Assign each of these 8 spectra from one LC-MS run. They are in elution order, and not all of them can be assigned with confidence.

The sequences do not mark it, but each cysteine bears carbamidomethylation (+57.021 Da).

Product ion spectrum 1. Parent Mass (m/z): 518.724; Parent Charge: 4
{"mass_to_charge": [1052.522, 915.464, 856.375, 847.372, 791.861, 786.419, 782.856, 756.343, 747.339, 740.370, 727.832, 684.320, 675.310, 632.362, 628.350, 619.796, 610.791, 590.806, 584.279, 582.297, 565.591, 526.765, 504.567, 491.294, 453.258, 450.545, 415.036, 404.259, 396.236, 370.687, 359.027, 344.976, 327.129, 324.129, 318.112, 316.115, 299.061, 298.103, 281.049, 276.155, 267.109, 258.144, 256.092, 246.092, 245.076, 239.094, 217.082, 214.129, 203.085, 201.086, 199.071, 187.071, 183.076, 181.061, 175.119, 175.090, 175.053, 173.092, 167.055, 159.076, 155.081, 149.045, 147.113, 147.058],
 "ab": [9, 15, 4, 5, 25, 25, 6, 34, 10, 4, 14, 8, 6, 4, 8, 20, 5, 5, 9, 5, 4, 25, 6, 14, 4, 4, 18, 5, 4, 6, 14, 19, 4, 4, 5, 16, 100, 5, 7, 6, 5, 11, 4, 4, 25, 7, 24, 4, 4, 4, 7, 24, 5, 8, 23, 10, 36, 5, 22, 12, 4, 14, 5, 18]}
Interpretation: [+43.0058]-MADEAGSEADHEGTHSTKR
Assignment confidence: high
Peaks accounted for:
mz,ion
147.058,a1
159.076,int GT
173.092,int EA-CO
175.053,b1
175.119,y1
183.076,int EA-H2O
187.071,int AD
199.071,int SE-H2O
201.086,int EA
217.082,int SE
245.076,int DE
246.092,b2
267.109,int HE
298.103,int ADE-H2O
316.115,int ADE
324.129,int ADH
404.259,y3
491.294,y4
504.567,y14(3+)
526.765,y9(2+)
584.279,y10(2+)
610.791,y11-H2O(2+)
619.796,y11(2+)
628.350,y5
675.310,y12-H2O(2+)
684.320,y12(2+)
727.832,y13(2+)
747.339,y14-H2O(2+)
756.343,y14(2+)
782.856,y15-H2O(2+)
786.419,y7
791.861,y15(2+)
847.372,y16-H2O(2+)
856.375,y16(2+)
915.464,y8
1052.522,y9

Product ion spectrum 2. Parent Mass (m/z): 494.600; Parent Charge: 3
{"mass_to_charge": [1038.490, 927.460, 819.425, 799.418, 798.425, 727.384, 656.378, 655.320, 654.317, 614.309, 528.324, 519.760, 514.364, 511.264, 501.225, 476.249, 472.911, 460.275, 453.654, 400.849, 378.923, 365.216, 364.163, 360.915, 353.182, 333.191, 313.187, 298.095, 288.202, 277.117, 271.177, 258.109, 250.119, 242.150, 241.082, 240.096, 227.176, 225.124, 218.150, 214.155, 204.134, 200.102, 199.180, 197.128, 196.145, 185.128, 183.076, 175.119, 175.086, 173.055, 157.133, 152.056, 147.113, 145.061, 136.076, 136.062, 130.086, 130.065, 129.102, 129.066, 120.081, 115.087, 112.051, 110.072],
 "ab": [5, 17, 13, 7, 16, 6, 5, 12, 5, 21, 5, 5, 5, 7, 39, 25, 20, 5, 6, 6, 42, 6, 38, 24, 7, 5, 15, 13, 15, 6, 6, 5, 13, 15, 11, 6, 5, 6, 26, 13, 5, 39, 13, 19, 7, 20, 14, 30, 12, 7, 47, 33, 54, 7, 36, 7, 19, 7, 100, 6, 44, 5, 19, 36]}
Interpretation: IAQLQEALLHCGK with an M+1 precursor
Assignment confidence: low
Not ruled out: IAQLQ[+0.9840]EALLHCGK [low]
The extra dalton could be deamidation or an isotope peak.
Peaks accounted for, assuming the first:
mz,ion
110.072,immonium H
129.102,y1-H2O
130.086,y1-NH3
147.113,y1
157.133,a2
185.128,b2
204.134,y2
313.187,b3
364.163,y3
501.225,y4
519.760,y9-NH3(2+)
614.309,y5
727.384,y6
798.425,y7
927.460,y8
1038.490,y9-NH3

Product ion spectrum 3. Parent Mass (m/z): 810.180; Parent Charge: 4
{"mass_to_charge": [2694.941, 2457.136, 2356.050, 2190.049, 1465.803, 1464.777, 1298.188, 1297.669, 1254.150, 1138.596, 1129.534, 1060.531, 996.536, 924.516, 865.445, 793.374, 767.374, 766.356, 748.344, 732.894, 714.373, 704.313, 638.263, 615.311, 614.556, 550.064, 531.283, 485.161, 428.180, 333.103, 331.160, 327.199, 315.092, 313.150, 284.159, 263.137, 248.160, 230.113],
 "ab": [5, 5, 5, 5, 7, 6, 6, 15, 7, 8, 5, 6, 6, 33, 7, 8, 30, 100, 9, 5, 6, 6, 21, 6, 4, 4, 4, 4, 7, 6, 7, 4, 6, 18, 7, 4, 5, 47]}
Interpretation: TQTVTISDN[+0.9840]ANAVKSEIPTKDVPIVHTETK
Assignment confidence: low
Not ruled out: TQTVTISDNAN[+0.9840]AVKSEIPTKDVPIVHTETK [low]
Positional isomers that this scan does not fully resolve.
Peaks accounted for, assuming the first:
mz,ion
230.113,b2
248.160,y2
313.150,b3-H2O
331.160,b3
531.283,b5
615.311,y5
714.373,y6
732.894,y13(2+)
865.445,y24(3+)
924.516,y8
1138.596,y10
1254.150,y23(2+)
1297.669,y24(2+)
1464.777,y13

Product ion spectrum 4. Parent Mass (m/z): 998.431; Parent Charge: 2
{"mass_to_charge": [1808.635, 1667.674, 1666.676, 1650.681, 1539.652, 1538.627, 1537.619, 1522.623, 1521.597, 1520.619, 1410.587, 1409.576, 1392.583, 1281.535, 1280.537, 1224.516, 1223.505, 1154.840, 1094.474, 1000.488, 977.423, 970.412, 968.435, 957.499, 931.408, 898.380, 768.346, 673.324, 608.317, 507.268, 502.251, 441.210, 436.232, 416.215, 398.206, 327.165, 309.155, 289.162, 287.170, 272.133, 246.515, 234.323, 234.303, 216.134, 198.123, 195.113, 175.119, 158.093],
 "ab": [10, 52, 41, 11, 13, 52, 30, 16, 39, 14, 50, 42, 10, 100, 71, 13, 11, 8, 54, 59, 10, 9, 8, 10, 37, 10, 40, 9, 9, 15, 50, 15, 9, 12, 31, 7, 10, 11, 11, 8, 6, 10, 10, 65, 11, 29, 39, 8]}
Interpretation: [+43.0058]-ASKEQEGEYYCTAFNR
Assignment confidence: high
Peaks accounted for:
mz,ion
158.093,y1-NH3
175.119,y1
272.133,y2-NH3
289.162,y2
436.232,y3
441.210,b4-H2O
507.268,y4
608.317,y5
768.346,y6
931.408,y7
1094.474,y8
1223.505,y9
1224.516,y9 iso1
1280.537,y10
1281.535,y10 iso1
1409.576,y11
1410.587,y11 iso1
1520.619,y12-NH3
1666.676,y13
1667.674,y13 iso1

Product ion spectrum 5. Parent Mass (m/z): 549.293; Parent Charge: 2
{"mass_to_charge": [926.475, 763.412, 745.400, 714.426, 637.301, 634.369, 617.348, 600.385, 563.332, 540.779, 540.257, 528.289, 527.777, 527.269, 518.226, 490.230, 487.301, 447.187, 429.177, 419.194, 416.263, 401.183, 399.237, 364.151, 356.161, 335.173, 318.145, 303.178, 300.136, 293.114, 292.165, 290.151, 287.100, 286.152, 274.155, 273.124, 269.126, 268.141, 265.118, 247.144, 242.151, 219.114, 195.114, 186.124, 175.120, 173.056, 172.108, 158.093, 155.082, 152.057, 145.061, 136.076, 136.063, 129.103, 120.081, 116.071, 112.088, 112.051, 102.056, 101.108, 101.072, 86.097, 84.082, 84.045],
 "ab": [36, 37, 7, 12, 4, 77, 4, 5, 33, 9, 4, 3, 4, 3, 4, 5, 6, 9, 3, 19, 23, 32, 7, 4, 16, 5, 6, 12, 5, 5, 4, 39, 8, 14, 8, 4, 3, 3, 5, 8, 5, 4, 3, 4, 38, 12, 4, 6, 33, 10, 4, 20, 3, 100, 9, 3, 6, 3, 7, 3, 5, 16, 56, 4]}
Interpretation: [+43.0058]-KYEAFLQR
Assignment confidence: high
Peaks accounted for:
mz,ion
84.045,immonium E-H2O
84.082,immonium K-NH3
86.097,immonium L/I
101.072,immonium Q
101.108,immonium K
102.056,immonium E
112.088,immonium R-NH3
120.081,immonium F
136.076,immonium Y
158.093,y1-NH3
172.108,b1
175.120,y1
219.114,int AF
242.151,int LQ
265.118,int YE-CO
286.152,y2-NH3
293.114,int YE
303.178,y2
318.145,b2-NH3
335.173,b2
364.151,int YEA
399.237,y3-NH3
416.263,y3
447.187,b3-NH3
518.226,b4-NH3
540.779,precursor-NH3(2+)
563.332,y4
617.348,y5-NH3
634.369,y5
745.400,y6-H2O
763.412,y6
926.475,y7

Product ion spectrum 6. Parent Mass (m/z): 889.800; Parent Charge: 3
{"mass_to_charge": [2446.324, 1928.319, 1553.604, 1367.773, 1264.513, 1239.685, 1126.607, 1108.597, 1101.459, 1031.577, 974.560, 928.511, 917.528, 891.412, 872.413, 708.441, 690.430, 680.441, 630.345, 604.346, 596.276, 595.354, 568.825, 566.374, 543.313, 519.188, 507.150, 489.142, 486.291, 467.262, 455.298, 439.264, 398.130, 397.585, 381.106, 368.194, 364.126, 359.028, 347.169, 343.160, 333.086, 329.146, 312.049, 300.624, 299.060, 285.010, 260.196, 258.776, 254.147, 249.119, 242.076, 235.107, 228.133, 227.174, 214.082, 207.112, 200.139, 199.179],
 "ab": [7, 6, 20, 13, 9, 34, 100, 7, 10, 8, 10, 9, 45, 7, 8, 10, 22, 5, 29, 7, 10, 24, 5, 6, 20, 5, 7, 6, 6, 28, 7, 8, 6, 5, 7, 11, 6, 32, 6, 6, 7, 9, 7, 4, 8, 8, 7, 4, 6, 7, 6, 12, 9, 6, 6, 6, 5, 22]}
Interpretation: SSGCDVNLPGVNVKLPTGQISGPEIK with an M+1 precursor
Assignment confidence: fairly high
Not ruled out: SSGCDVN[+0.9840]LPGVNVKLPTGQISGPEIK [very low]
Peaks accounted for, assuming the first:
mz,ion
200.139,int NL-CO
214.082,b3-H2O
228.133,int NL
254.147,int PGV
260.196,y2
329.146,int DVN
333.086,int GCD
368.194,int PGVN
455.298,int NVKL
467.262,int PGVNV
486.291,y4
489.142,b5-H2O
507.150,b5
543.313,y5
595.354,int PGVNVK
630.345,y6
917.528,y18(2+)
928.511,y9
1108.597,y11-H2O
1126.607,y11
1239.685,y12

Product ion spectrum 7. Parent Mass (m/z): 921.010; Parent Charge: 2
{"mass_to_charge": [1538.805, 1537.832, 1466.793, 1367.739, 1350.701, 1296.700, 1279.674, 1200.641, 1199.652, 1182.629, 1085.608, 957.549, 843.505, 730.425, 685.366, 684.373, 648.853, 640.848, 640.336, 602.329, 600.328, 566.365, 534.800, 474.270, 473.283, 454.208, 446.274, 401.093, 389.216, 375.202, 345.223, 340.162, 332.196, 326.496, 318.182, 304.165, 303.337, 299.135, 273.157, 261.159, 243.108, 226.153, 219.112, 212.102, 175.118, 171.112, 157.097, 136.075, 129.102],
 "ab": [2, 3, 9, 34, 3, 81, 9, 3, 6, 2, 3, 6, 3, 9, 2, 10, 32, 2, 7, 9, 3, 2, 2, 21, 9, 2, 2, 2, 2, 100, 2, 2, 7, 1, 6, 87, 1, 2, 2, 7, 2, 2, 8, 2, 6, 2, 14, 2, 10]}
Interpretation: [+43.0058]-LFAVAPNQNLKEQGLR
Assignment confidence: high
Peaks accounted for:
mz,ion
129.102,a1
157.097,b1
171.112,int AV
175.118,y1
212.102,int PN
219.112,int FA
243.108,int NQ
304.165,b2
318.182,int FAV
340.162,int PNQ
345.223,y3
375.202,b3
389.216,int FAVA
446.274,a4
473.283,y4
474.270,b4
534.800,y9-NH3(2+)
600.328,y10(2+)
602.329,y5
640.336,y11-NH3(2+)
648.853,y11(2+)
684.373,y12(2+)
730.425,y6
843.505,y7
957.549,y8
1085.608,y9
1182.629,y10-NH3
1199.652,y10
1279.674,y11-NH3
1296.700,y11
1350.701,b12-H2O
1367.739,y12
1466.793,y13
1537.832,y14

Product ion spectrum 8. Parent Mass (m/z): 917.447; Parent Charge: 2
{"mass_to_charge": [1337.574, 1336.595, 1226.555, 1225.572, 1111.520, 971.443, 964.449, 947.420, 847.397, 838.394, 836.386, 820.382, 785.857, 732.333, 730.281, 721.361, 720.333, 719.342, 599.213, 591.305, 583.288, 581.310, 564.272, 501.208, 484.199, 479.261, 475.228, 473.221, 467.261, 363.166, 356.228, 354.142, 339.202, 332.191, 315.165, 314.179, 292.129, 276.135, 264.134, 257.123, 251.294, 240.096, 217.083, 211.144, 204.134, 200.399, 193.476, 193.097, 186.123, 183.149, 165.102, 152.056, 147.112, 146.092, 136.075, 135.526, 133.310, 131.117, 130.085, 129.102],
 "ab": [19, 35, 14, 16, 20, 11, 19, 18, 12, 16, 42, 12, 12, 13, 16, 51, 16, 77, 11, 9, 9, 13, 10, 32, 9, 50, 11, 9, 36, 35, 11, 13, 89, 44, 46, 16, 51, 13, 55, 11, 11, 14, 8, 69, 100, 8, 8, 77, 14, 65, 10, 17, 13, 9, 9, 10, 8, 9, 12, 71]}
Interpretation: [+43.0058]-VPLQQNFQDNQFQGK
Assignment confidence: high
Peaks accounted for:
mz,ion
129.102,y1-H2O
130.085,y1-NH3
147.112,y1
186.123,y2-H2O
204.134,y2
314.179,y3-H2O
315.165,y3-NH3
332.191,y3
339.202,int PLQ
467.261,int PLQQ
479.261,y4
721.361,y6
732.333,y12-H2O(2+)
836.386,y7
947.420,y8-NH3
964.449,y8
1111.520,y9
1225.572,y10
1336.595,y11-NH3

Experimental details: The sample was prepared from Homo sapiens. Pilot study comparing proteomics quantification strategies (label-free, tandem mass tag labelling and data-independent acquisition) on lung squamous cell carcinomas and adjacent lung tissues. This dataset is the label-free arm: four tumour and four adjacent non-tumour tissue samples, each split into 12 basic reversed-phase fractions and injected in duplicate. Conditions of this sample: material: lung tissue; clinical group: adjacent non-tumor lung; method: label-free LC-MS/MS, Q Exactive, basic reversed-phase fractionation; fraction: bRPLC fraction 05. The proteins had been digested by trypsin. Fragmentation technique: HCD.